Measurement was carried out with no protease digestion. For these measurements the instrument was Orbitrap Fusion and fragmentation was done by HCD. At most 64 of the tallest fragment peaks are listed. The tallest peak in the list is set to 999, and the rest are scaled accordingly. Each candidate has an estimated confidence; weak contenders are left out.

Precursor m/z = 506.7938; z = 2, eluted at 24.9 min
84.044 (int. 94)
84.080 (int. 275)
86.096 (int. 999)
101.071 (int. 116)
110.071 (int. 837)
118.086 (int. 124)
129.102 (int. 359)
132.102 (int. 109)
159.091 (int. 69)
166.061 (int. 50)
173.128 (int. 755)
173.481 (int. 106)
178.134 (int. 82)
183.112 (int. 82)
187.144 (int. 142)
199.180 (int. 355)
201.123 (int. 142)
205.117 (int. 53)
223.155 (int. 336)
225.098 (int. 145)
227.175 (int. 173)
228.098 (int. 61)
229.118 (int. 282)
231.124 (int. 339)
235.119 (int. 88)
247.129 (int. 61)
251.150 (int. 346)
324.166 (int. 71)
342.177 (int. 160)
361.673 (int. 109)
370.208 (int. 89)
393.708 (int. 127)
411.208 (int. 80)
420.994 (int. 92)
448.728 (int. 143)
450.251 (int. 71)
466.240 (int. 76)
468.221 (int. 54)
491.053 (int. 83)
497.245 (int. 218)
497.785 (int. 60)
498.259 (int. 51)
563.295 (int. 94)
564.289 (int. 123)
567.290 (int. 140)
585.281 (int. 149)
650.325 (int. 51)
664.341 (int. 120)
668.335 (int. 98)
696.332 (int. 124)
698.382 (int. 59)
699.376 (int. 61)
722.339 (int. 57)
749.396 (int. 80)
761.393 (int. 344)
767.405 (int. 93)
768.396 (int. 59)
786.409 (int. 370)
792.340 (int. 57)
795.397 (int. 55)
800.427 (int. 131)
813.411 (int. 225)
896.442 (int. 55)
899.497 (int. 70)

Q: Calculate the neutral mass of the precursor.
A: First m/z − 1.00728, then × 2: 1011.573 Da.

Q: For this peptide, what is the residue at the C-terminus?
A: Valine (V)

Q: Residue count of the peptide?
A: Its length is 10 residues.

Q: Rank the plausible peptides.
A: ILSSAAKHSV
Match confidence: 0.99

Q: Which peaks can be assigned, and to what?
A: immonium L/I 86.10, immonium H 110.07, y8 786.41, a2 199.18, immonium K-NH3 84.08, b2 227.18, y3 342.18, y8++ 393.71, y1 118.09, y9++ 450.25, y3-H2O 324.17, y9 899.50, y7 699.38, prec-H2O++ 497.79, y8-H2O 768.40, y2 205.12

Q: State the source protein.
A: COMM domain-containing protein 4 (COMMD4, Q9H0A8), residues 75 to 84.

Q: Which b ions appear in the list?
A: b2.